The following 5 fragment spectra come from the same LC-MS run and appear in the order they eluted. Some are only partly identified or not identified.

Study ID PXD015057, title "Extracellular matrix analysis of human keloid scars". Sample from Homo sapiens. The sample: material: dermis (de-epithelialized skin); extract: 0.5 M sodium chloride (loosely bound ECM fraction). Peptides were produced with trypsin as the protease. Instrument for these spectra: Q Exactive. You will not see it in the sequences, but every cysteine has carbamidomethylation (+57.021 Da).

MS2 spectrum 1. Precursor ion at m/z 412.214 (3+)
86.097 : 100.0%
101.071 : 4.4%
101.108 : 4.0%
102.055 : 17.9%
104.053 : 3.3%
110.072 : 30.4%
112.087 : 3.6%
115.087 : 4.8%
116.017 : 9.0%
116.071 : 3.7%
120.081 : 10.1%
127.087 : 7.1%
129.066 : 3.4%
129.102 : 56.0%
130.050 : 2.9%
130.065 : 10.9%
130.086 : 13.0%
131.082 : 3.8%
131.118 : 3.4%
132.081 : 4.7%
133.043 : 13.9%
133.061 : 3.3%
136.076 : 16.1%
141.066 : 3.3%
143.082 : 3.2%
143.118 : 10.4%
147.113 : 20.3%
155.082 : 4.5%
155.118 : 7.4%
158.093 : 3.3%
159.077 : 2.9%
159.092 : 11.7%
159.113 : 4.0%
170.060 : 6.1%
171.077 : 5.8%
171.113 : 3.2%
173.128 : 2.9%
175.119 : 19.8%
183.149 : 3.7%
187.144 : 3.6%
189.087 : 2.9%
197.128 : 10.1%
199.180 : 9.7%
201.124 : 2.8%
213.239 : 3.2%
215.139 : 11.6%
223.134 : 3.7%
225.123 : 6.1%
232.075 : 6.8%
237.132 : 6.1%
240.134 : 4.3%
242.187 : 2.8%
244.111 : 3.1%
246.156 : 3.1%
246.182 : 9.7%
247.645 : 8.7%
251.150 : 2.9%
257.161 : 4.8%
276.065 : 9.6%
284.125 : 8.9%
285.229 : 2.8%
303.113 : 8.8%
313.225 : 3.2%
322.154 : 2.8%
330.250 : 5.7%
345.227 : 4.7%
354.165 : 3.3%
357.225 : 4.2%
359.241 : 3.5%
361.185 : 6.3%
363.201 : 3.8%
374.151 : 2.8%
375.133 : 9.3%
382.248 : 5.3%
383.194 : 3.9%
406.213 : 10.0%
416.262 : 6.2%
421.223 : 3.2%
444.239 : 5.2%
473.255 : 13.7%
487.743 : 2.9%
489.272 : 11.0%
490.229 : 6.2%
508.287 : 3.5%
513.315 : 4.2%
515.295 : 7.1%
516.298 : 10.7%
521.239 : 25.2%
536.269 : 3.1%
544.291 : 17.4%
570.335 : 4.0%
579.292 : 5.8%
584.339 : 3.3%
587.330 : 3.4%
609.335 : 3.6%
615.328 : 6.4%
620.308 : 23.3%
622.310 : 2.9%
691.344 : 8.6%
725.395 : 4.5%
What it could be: {"KIACAAVDCVK": "99%"}
Monoisotopic mass: 1233.6210 Da | Bonds covered: 9 of 10 | Order not shown by the fragments: K1-I2
Annotated peaks: 86.097: imm L/I; 129.102: y1-H2O; 521.239: y4; 620.308: y5; 147.113: y1; 544.291: b5; 133.043: imm C(cam); 473.255: b4; 130.086: y1-NH3; 516.298: a5; 406.213: y3; 246.182: y2; 375.133: int(VDC); 303.113: int(ACA); 691.344: y6; 615.328: b6; 237.132: b4++; 101.108: a1; 587.330: a6; 313.225: b3; 374.151: int(ACAA); 285.229: a3; 242.187: b2

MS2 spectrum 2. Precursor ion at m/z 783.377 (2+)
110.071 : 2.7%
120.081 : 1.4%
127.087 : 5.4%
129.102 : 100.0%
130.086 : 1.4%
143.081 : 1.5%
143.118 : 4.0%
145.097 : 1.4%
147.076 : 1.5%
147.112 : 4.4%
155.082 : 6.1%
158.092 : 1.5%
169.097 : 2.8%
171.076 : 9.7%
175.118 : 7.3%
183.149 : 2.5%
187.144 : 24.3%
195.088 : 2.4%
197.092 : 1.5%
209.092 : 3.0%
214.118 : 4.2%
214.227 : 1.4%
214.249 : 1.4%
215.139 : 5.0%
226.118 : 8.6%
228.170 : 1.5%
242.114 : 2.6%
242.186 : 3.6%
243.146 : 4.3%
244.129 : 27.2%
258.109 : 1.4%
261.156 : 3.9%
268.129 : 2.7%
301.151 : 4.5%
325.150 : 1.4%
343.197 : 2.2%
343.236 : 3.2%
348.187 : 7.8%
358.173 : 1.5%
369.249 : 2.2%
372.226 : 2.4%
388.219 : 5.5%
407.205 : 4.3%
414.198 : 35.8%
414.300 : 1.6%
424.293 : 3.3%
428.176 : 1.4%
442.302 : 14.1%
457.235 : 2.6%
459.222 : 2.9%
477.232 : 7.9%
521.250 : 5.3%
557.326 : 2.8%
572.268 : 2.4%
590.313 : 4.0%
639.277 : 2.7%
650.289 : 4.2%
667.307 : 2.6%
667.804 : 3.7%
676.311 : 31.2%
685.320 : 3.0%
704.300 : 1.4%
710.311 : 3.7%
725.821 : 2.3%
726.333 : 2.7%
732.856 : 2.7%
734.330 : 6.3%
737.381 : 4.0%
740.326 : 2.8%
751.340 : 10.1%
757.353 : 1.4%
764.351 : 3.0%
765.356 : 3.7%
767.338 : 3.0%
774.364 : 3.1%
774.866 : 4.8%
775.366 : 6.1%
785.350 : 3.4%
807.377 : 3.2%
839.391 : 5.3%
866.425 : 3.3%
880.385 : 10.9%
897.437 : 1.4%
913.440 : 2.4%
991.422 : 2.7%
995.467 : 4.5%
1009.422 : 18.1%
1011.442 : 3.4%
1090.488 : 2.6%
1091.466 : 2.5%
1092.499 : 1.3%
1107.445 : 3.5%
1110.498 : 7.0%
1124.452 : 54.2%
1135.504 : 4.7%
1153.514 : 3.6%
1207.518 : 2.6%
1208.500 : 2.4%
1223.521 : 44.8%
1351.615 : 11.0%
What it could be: {"TLKVDEETENTMR": "99%"}
Monoisotopic mass: 1564.7403 Da | Bonds covered: 11 of 12 | Order not shown by the fragments: T11-M12
Annotated peaks: 1124.452: y9; 1223.521: y10; 676.311: y11++; 187.144: a2; 1009.422: y8; 442.302: b4; 1351.615: y11; 880.385: y7; 751.340: y6; 175.118: y1; 775.366: prec-NH3++ 13C; 521.250: y4; 215.139: b2; 774.866: prec-NH3++; 407.205: y3; 650.289: y5; 667.804: y11-NH3++; 242.186: int(LK); 424.293: b4-H2O; 343.236: b3; 774.364: prec-H2O++; 557.326: b5; 991.422: y8-H2O; 732.856: y12++; 667.307: y11-H2O++; 343.197: int(KVD); 228.170: int(KV); 158.092: y1-NH3

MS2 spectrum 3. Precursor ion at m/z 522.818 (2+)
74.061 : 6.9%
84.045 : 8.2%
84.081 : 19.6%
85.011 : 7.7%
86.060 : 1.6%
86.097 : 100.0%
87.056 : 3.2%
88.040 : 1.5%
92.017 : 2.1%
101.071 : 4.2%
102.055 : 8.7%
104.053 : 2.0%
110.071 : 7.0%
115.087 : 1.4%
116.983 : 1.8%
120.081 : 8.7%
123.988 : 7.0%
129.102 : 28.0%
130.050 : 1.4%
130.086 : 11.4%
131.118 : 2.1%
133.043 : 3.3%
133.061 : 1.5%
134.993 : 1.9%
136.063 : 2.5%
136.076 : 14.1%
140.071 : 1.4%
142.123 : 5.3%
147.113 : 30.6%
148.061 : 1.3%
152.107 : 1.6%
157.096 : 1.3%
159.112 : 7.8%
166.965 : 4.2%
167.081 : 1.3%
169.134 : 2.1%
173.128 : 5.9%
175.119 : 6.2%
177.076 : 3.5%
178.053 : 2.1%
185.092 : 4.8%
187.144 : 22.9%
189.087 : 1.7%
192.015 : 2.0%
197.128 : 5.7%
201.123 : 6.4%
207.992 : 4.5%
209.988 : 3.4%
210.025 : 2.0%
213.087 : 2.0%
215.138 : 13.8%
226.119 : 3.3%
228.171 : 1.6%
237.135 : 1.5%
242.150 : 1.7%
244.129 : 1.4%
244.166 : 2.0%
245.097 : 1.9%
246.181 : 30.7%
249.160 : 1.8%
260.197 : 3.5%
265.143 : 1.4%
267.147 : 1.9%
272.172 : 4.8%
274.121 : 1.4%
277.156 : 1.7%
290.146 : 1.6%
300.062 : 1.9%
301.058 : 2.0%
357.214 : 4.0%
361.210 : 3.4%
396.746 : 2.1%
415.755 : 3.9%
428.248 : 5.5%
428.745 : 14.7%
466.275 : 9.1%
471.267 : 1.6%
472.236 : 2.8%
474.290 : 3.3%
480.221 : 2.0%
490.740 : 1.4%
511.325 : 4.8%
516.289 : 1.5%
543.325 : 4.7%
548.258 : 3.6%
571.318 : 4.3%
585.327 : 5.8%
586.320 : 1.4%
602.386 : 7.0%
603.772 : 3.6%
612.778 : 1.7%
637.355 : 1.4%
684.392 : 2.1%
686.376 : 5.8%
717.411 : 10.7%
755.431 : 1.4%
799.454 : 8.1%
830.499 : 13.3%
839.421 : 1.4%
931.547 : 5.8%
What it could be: {"LTLDKLDVK": "99%"}
Monoisotopic mass: 1043.6227 Da | Bonds covered: 8 of 8 | Order not shown by the fragments: none
Annotated peaks: 86.097: imm L/I; 246.181: y2; 147.113: y1; 129.102: y1-H2O; 187.144: a2; 84.081: imm K-NH3; 215.138: b2; 830.499: y7; 130.086: y1-NH3; 717.411: y6; 466.275: y8++; 799.454: b7; 602.386: y5; 74.061: imm T; 931.547: y8; 197.128: b2-H2O; 357.214: int(LDK); 415.755: y7++; 361.210: y3; 474.290: y4; 472.236: int(DKLD); 228.171: y2-H2O; 88.040: imm D; 244.129: int(DK)

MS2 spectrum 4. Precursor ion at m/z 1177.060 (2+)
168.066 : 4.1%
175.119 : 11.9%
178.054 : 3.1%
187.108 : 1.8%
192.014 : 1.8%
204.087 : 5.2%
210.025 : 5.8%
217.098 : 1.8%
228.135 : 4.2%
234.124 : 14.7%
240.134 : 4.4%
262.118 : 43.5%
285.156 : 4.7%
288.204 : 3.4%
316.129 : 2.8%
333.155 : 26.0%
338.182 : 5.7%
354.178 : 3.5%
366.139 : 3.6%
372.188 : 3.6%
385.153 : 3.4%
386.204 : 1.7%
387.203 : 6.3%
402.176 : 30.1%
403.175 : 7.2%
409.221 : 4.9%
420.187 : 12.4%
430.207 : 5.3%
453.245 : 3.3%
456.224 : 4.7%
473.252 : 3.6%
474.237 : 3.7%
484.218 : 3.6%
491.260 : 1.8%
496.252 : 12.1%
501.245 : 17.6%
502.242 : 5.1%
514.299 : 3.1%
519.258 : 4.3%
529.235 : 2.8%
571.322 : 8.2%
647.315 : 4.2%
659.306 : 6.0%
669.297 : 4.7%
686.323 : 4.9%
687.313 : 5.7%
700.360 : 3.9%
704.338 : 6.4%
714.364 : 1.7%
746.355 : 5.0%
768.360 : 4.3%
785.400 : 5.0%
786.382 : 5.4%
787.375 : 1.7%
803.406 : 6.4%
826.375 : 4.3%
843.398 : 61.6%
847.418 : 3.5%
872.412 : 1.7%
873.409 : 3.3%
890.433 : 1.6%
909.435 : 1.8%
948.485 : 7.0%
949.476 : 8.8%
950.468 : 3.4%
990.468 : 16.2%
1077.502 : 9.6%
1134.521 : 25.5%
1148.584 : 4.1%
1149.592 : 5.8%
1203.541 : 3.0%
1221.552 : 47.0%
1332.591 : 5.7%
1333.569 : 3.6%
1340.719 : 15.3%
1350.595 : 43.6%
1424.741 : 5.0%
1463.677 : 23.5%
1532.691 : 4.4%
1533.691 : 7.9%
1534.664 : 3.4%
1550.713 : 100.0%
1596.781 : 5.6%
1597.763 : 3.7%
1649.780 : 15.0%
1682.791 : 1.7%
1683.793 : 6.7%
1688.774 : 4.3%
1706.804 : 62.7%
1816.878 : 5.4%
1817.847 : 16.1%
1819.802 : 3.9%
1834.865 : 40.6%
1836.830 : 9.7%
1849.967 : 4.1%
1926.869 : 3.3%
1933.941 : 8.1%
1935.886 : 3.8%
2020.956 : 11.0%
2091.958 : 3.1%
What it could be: {"NFASVQGVSLESGSFPSYSAYR": "99%"}
Monoisotopic mass: 2352.1022 Da | Bonds covered: 19 of 21 | Order not shown by the fragments: N1-F2, S17-Y18
Annotated peaks: 1550.713: y14; 1706.804: y16; 843.398: y7; 1221.552: y11; 1350.595: y12; 262.118: b2; 1834.865: y17; 402.176: b4-H2O; 333.155: b3; 1134.521: y10; 1463.677: y13; 501.245: b5-H2O; 990.468: y8; 1817.847: y17-NH3; 1649.780: y15; 234.124: a2; 420.187: b4; 496.252: y4; 175.119: y1; 2020.956: y19; 1077.502: y9; 1933.941: y18; 1533.691: y14-NH3; 704.338: b7; 803.406: b8; 1332.591: y12-H2O; 687.313: b7-NH3; 338.182: y2; 786.382: b8-NH3; 746.355: y6; 785.400: b8-H2O; 686.323: b7-H2O; 409.221: y3; 285.156: int(VQG); 1532.691: y14-H2O; 826.375: y7-NH3; 1688.774: y16-H2O; 519.258: b5; 228.135: int(VQ); 647.315: b6; 372.188: int(SVQG); 1333.569: y12-NH3; 873.409: b9-NH3; 1926.869: b19-H2O; 1203.541: y11-H2O; 316.129: b3-NH3; 187.108: int(SV); 491.260: a5; 386.204: int(ASVQ); 890.433: b9

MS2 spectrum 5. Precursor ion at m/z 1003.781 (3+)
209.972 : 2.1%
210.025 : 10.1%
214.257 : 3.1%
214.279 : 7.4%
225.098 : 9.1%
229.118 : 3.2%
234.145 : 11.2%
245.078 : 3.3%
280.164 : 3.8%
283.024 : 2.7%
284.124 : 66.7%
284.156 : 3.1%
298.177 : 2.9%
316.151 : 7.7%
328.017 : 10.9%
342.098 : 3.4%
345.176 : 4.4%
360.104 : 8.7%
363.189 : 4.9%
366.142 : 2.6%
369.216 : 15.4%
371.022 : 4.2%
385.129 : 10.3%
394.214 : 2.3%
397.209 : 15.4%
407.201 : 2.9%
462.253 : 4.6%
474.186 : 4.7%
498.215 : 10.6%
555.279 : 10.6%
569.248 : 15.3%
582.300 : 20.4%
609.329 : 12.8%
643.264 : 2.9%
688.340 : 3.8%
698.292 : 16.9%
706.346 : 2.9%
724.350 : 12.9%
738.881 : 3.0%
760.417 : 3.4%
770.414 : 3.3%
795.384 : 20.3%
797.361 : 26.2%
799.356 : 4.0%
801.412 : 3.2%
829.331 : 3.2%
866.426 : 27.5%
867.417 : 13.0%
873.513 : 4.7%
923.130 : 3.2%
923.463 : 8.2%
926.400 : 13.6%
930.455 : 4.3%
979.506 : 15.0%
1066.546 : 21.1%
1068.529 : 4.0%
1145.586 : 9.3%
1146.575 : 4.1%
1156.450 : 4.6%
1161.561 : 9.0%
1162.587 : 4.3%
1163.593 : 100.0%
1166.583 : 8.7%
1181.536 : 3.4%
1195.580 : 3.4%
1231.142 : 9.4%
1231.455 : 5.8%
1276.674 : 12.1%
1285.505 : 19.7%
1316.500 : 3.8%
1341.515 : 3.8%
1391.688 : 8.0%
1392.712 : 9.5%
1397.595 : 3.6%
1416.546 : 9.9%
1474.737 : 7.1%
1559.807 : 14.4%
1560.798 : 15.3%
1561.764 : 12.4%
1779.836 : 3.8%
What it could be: no reliable match